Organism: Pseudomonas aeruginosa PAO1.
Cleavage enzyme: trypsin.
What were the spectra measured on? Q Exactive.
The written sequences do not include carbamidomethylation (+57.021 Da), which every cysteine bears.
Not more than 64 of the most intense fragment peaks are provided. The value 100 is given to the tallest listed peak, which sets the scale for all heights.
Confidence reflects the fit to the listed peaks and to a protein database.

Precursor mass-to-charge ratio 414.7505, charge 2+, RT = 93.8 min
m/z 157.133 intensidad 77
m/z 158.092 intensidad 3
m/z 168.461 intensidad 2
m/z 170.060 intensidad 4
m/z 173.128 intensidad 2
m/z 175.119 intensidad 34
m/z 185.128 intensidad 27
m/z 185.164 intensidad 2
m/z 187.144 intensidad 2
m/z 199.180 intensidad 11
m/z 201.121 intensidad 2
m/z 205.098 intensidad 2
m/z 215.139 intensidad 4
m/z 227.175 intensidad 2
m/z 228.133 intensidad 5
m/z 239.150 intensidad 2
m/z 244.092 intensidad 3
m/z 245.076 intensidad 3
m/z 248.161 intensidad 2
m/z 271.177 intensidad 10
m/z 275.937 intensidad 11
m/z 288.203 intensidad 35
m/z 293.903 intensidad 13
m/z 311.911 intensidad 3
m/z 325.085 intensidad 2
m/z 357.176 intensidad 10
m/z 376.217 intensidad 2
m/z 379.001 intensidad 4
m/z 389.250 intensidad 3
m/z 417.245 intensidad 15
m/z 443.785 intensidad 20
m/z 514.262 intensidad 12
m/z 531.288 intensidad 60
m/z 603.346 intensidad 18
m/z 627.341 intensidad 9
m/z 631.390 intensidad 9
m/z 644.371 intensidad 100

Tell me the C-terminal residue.
That is arginine (R).

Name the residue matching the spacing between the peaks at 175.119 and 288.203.
A residue mass of 113.084, that of leucine or isoleucine (L/I), matches the observed gap of 113.084.

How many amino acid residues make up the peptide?
7 residues.

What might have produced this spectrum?
* ALLNELR (prob. 0.99)

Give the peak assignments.
157.133 a2, 158.092 y1-17, 175.119 y1, 185.128 b2, 199.180 LL-28 internal, 227.175 LL internal, 228.133 LN internal, 244.092 NE internal, 271.177 y2-17, 288.203 y2, 357.176 LNE internal, 417.245 y3, 514.262 y4-17, 531.288 y4, 627.341 y5-17, 644.371 y5